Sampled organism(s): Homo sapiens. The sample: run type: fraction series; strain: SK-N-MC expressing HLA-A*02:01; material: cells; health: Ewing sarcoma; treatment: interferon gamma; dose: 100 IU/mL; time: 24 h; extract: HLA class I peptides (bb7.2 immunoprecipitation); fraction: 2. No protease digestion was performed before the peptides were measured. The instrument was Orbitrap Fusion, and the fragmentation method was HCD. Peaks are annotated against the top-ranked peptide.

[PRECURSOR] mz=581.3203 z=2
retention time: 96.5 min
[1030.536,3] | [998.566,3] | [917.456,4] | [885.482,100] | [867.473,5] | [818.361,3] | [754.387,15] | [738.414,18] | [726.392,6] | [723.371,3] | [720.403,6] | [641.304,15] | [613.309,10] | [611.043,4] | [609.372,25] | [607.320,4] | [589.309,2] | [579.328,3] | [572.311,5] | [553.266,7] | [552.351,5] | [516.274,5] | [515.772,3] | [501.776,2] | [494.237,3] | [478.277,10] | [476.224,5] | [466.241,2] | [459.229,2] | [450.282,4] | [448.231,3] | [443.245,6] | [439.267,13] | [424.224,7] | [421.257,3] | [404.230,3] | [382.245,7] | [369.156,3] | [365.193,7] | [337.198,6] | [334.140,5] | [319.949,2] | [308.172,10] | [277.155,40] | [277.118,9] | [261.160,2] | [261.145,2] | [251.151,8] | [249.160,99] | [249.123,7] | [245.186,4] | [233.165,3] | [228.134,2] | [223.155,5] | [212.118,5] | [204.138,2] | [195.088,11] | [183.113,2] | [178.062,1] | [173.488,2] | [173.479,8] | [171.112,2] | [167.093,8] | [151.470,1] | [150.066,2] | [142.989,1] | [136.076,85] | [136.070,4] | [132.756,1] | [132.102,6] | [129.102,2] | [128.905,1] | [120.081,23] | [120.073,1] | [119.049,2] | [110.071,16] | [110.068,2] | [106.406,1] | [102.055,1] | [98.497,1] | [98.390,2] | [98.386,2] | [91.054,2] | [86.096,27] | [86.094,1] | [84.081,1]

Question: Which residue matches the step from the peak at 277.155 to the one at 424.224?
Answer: The spacing of 147.069 matches phenylalanine (F), whose residue mass is 147.068.

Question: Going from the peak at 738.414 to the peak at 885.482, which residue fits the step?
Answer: The gap comes to 147.068. The residue that fits is phenylalanine (F), residue mass 147.068.

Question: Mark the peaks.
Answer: 132.102 (y1), 245.186 (y2), 382.245 (y3), 439.267 (y4), 552.351 (y5), 609.372 (y6), 738.414 (y7), 885.482 (y8), 443.245 (y8^2+), 998.566 (y9), 277.155 (b2), 424.224 (b3), 553.266 (b4), 723.371 (b6), 917.456 (b8), 459.229 (b8^2+), 1030.536 (b9), 515.772 (b9^2+), 421.257 (y4-18), 720.403 (y7-18), 867.473 (y8-18), 249.160 (a2), 572.311 (precursor-18^2+), 167.093 (internal GH-28), 171.112 (internal GL), 195.088 (internal GH), 223.155 (internal HL-28), 228.134 (internal GLG), 233.165 (internal IF-28), 249.123 (internal FE-28), 251.151 (internal HL), 261.160 (internal IF), 277.118 (internal FE), 308.172 (internal LGH), 334.140 (internal FEG), 365.193 (internal GLGH), 86.096 (immonium L/I), 102.055 (immonium E), 110.071 (immonium H), 120.081 (immonium F), 136.076 (immonium Y)

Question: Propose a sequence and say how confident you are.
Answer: YIFEGLGHLI
Reliability: confident

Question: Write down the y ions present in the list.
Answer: y1, y2, y3, y4, y5, y6, y7, y8 and y9.

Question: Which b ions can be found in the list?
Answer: b2, b3, b4, b6, b8 and b9.

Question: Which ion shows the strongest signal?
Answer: Identity of m/z 885.482: y8 - the last 8 residues (FEGLGHLI), charge 1+.